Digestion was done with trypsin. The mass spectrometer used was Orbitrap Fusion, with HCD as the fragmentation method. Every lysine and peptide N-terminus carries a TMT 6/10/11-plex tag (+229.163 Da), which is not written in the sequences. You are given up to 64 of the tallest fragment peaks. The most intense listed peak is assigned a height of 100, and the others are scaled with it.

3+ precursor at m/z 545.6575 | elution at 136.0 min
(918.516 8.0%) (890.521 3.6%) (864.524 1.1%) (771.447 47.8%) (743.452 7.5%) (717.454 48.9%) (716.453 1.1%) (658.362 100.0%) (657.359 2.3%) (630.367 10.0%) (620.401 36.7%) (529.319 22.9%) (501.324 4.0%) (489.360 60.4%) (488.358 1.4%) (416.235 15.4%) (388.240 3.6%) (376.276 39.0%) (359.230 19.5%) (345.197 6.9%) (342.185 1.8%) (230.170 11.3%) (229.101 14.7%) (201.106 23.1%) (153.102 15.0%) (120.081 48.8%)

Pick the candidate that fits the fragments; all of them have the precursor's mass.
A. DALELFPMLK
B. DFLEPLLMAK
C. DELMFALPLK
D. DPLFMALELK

(A)
The number of matched b and y ions is 12 for A, 2 for B, 3 for C and 3 for D.

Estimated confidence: 99%
Assigned peaks: immonium F 120.08, int(PM-CO) 201.11, int(PM) 229.10, cleaved tag 230.17, int(PML) 342.19, b1 345.20, y4++ 359.23, y1 376.28, a2 388.24, b2 416.24, y2 489.36, a3 501.32, b3 529.32, y3 620.40, a4 630.37, b4 658.36, y4 717.45, a5 743.45, b5 771.45, y5 864.52, a6 890.52, b6 918.52